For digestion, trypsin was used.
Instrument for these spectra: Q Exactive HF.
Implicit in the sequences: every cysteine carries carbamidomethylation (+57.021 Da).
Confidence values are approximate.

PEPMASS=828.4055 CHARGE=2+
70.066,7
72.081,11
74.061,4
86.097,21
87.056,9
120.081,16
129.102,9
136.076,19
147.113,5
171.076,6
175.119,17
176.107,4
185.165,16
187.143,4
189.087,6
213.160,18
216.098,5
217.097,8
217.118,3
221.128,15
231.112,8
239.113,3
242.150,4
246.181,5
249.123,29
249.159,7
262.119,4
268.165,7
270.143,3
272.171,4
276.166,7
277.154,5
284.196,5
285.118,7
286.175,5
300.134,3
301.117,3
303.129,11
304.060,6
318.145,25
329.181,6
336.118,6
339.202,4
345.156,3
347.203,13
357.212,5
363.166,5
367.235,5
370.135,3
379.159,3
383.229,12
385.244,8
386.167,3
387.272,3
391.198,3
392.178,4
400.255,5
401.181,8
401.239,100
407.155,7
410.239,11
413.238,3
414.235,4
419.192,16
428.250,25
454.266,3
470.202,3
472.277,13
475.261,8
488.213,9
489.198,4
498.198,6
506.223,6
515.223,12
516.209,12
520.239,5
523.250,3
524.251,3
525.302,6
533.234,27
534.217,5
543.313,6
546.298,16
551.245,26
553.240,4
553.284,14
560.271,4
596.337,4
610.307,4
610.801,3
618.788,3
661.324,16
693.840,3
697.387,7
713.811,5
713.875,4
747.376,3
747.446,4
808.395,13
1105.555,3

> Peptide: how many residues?
15 residues.

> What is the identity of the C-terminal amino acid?
R, arginine.

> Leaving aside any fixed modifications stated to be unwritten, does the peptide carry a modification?
No, none to report.

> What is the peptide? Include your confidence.
FTSTNPSLFDAQATR 0.99

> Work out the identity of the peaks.
70.066 (immonium P), 74.061 (immonium T), 86.097 (immonium L/I), 87.056 (immonium N), 120.081 (immonium F), 175.119 (y1), 221.128 (a2), 231.112 (b2-H2O), 249.123 (b2), 276.166 (y2), 285.118 (internal-STN-H2O), 303.129 (internal-STN), 318.145 (b3-H2O), 347.203 (y3), 386.167 (internal-DAQA), 419.192 (b4-H2O), 475.261 (y4), 523.250 (a5), 533.234 (b5-H2O), 534.217 (b5-NH3), 546.298 (y5), 551.245 (b5), 553.284 (y10 2+), 560.271 (internal-PSLFD), 610.307 (y11 2+), 661.324 (y6), 808.395 (y7), 1105.555 (y10)

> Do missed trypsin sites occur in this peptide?
It has none.

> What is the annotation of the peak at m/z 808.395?
The identity of the m/z 808.395 peak is y7: the last 7 residues (FDAQATR), charge 1+.

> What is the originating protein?
C2 domain-containing protein (CNAG_00522, J9VEZ2), residues 840 to 854.

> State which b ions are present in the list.
b2 and b5.